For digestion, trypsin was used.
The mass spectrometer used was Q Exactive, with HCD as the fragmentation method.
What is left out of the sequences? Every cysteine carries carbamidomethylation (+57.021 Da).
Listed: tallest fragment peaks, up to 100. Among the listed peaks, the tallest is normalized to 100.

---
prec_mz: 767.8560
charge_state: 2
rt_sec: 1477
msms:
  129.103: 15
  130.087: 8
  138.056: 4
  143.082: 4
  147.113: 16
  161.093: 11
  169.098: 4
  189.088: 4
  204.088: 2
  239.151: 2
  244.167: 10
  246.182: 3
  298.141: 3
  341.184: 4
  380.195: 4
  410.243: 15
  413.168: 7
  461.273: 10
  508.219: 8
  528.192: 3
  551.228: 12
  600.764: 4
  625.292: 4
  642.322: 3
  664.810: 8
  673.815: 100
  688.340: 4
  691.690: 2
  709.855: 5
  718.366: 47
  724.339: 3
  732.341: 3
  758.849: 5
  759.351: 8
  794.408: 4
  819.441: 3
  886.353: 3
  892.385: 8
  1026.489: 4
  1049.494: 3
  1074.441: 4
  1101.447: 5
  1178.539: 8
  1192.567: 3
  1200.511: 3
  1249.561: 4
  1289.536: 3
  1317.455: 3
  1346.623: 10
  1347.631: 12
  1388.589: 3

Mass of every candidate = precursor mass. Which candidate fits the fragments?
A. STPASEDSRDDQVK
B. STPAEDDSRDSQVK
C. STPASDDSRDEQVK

Option B: STPAEDDSRDSQVK. For the b and y ions, the match counts are 11 for A, 15 for B and 11 for C.

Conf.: very strong
Identified fragments: 129.103 [y1-H2O], 130.087 [y1-NH3], 147.113 [y1], 161.093 [a2], 169.098 [internal PA], 189.088 [b2], 246.182 [y2], 298.141 [internal PAE], 413.168 [internal PAED], 461.273 [y4], 528.192 [internal PAEDD], 625.292 [y11^2+], 664.810 [y12-H2O^2+], 673.815 [y12^2+], 724.339 [y13^2+], 758.849 [precursor-H2O^2+], 759.351 [precursor-NH3^2+], 819.441 [y7], 1049.494 [y9], 1074.441 [b10], 1178.539 [y10], 1249.561 [y11], 1289.536 [b12], 1346.623 [y12], 1347.631 [y12 isotope], 1388.589 [b13]